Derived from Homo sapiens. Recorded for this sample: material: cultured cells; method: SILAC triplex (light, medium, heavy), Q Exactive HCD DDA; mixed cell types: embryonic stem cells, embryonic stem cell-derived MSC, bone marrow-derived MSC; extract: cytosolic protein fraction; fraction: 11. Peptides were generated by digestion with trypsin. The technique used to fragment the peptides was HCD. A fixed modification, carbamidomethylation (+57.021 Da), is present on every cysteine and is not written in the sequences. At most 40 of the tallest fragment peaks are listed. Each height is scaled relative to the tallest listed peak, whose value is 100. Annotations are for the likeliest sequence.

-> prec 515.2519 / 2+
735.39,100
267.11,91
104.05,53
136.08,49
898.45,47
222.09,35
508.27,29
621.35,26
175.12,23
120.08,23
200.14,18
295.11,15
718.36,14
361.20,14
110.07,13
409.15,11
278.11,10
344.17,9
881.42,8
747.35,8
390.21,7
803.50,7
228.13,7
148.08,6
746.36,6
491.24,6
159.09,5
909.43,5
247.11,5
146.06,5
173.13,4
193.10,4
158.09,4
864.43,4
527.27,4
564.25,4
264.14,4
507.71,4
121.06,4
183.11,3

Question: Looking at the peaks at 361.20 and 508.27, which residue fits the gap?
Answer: Observed 147.07, residue mass 147.07, matched to phenylalanine (F).

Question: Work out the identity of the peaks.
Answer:
mz,ion
175.12,y1
361.20,y2
508.27,y3
621.35,y4
735.39,y5
898.45,y6
295.11,b2
409.15,b3
158.09,y1-NH3
344.17,y2-NH3
491.24,y3-NH3
718.36,y5-NH3
881.42,y6-NH3
267.11,a2
200.14,int(NL-CO)
228.13,int(NL)
278.11,int(YN)
104.05,imm. M
120.08,imm. F
136.08,imm. Y
159.09,imm. W

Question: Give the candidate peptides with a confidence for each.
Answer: MYNLFWR - 99%

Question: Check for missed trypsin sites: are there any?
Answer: No site was missed.